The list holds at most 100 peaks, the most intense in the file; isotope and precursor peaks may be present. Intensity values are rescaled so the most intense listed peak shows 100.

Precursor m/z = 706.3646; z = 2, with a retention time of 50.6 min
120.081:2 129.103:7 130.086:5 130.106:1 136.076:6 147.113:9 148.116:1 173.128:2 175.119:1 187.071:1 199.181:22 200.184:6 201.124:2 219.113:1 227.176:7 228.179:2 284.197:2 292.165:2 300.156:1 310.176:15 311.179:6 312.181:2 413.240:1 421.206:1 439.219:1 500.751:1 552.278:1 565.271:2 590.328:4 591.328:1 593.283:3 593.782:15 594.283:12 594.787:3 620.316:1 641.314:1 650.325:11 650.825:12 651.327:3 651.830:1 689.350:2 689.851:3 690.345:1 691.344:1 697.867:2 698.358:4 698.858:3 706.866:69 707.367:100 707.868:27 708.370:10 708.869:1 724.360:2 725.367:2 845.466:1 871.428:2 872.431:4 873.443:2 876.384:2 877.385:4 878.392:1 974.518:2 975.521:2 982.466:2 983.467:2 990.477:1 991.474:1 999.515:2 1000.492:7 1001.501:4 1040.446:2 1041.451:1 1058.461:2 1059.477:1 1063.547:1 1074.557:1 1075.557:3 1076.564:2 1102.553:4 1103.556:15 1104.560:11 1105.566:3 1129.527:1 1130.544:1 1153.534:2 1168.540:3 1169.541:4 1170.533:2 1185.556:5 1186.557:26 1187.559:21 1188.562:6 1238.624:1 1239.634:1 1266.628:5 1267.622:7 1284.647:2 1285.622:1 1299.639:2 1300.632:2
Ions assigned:
mz,ion
120.08,immonium F
129.10,y1-H2O
130.09,y1-NH3
130.11,y1-H2O isotope
136.08,immonium Y
147.11,y1
148.12,y1 isotope
199.18,a2
200.18,a2 isotope
227.18,b2
228.18,b2 isotope
284.20,b3
292.17,y2-H2O
300.16,internal-LGE
310.18,y2
311.18,y2 isotope
312.18,y2 2nd isotope
413.24,b4
421.21,y3-H2O
439.22,y3
593.28,y9^2+
641.31,y10-NH3^2+
724.36,y5
871.43,y6
982.47,y7-NH3
983.47,y7-NH3 isotope
1074.56,a9
1102.55,b9
1185.56,y9
Leading candidate: LLGEQFREEYK (confidence 99%)
Formula: C64H98N16O20; Theoretical neutral mass: 1410.7143 Da; Precursor error: +0.2 ppm; Explained intensity: 21%; From protein: Guanylate cyclase soluble subunit beta-1 (GUCY1B1, Q02153); Position in protein: 354-364; Species: Homo sapiens; Measured neutral mass: 1410.715 Da

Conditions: The analysed material came from Homo sapiens. The data were collected using HCD fragmentation.